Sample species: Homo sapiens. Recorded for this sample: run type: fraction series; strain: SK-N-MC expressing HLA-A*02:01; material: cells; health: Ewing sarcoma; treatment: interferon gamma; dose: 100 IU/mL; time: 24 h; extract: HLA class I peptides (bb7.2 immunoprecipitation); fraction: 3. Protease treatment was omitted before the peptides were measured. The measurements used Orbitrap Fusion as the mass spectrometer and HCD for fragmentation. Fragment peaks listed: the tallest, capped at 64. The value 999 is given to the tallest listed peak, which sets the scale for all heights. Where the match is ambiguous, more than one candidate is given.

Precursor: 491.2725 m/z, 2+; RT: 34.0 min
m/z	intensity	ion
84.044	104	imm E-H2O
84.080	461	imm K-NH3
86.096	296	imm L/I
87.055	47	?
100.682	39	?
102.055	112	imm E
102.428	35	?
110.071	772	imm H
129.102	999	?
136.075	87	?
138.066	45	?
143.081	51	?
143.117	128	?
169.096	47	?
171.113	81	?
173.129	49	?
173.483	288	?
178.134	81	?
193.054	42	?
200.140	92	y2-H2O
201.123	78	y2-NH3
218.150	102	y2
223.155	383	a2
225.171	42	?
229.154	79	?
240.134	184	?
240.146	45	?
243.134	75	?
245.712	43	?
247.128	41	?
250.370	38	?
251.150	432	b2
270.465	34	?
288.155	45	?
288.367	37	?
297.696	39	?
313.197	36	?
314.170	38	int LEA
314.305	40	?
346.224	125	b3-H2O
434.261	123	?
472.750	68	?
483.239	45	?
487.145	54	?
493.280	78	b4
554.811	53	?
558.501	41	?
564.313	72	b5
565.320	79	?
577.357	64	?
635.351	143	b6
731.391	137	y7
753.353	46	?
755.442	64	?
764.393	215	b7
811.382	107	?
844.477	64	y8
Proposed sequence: HLLEAAEKA (99%)
Molecular formula: C43H72N12O14; Theoretical neutral mass: 980.5291 Da; Intensity explained: 51%; Backbone bonds with an ion: 6 of 8; Protein match: Sterile alpha motif domain-containing protein 9-like (SAMD9L, Q8IVG5); Position in protein: 1151-1159; Organism: Homo sapiens